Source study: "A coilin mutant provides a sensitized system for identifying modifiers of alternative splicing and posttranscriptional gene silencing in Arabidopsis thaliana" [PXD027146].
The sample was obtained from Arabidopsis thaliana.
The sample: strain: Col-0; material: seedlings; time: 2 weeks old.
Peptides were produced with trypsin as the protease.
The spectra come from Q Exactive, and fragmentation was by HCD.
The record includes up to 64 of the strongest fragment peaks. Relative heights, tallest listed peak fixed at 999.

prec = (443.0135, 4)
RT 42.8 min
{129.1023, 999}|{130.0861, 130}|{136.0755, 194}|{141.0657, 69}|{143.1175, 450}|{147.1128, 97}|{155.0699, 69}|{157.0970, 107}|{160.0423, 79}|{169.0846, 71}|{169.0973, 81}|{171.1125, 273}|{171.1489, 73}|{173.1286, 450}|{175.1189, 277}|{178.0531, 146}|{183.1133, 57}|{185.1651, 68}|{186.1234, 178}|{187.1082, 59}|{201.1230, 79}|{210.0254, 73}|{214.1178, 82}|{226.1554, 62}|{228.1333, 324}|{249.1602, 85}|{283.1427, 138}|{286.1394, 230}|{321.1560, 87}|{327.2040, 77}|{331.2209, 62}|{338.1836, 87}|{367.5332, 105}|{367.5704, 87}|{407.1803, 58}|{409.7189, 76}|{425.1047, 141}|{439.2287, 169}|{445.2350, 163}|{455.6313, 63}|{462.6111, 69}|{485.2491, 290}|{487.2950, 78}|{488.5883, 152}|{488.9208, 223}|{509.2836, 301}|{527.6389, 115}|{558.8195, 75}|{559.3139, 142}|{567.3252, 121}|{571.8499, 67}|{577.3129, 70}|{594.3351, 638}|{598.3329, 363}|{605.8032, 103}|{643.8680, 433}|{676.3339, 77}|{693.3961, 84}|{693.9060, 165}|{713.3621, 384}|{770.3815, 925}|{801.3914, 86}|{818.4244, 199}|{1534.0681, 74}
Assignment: GVLNVVAVKAPGFGERR 90%
Mods: none
Chemical formula: C79H133N25O21
Mass error: +8.0 ppm
Matched intensity: 32%
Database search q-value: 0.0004
Neutral mass: 1768.025 Da
Peak labels: 129.10 a(2); 157.10 b(2); 175.12 y(1); 327.20 int VLN; 331.22 y(2); 409.72 y(7)(2+); 445.24 y(8)(2+); 462.61 y(13)(3+); 509.28 y(9)(2+); 558.82 y(10)(2+); 594.34 y(11)(2+); 643.87 y(12)(2+); 693.40 y(13)(2+); 801.39 y(7)-NH3; 818.42 y(7)